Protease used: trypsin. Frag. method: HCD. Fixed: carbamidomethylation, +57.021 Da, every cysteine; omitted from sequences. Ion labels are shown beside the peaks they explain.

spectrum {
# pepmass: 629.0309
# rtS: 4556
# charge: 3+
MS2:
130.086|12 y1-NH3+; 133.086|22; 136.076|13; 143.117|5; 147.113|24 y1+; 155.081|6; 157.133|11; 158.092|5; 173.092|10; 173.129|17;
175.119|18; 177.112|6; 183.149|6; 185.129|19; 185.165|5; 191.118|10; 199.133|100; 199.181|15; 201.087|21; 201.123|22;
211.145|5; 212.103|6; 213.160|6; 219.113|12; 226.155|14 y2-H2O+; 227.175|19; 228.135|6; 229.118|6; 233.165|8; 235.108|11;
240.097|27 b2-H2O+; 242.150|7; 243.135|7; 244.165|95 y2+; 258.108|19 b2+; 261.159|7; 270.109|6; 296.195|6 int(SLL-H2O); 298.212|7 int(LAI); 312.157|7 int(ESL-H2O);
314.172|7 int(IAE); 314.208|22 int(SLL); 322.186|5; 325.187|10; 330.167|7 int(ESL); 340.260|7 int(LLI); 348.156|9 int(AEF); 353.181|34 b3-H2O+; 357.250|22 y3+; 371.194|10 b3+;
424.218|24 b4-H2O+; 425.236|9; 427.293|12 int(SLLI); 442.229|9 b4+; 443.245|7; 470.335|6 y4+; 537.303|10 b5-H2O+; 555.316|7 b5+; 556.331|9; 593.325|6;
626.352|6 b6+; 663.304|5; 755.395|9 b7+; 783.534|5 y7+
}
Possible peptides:
1. EQLAIAEFAESLLIIPK, probability 99%
Modified residues: none | Elemental formula: C88H145N19O26 | Theoretical neutral mass: 1884.0608 Da | Precursor mass error: +5.3 ppm | Intensity explained: 47% | Observed mass: 1884.071 Da | Order taken from the database: E1-Q2, F8-E10, S11-L13